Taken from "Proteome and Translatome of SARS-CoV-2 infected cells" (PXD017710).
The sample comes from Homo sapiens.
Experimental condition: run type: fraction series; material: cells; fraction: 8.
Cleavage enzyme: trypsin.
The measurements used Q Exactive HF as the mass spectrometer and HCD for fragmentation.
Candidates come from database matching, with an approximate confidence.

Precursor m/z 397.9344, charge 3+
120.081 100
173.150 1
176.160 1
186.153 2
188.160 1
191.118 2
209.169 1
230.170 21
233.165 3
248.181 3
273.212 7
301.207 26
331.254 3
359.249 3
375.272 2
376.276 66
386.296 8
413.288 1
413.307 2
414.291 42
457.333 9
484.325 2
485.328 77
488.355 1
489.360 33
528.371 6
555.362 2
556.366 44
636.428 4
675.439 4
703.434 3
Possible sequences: {"[TMT6plex]-ALAAFLK[TMT6plex]": 0.99}
Elemental formula: C52[13C]8H100N10[15N]2O12
Theoretical neutral mass: 1190.7793 Da
Precursor error: +1.8 ppm
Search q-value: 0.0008
Taxon: Homo sapiens
Measured neutral mass: 1190.781 Da
Order not fixed by the main ion series: none
Peak assignments:
120.081 100 imm(F)
173.150 1 ?
176.160 1 ?
186.153 2 ?
188.160 1 ?
191.118 2 ?
209.169 1 ?
230.170 21 intact tag
233.165 3 ?
248.181 3 ?
273.212 7 a1
301.207 26 b1
331.254 3 ?
359.249 3 y1-NH3
375.272 2 ?
376.276 66 y1
386.296 8 a2
413.288 1 ?
413.307 2 ?
414.291 42 b2
457.333 9 a3
484.325 2 ?
485.328 77 b3
488.355 1 ?
489.360 33 y2
528.371 6 a4
555.362 2 ?
556.366 44 b4
636.428 4 y3
675.439 4 a5
703.434 3 b5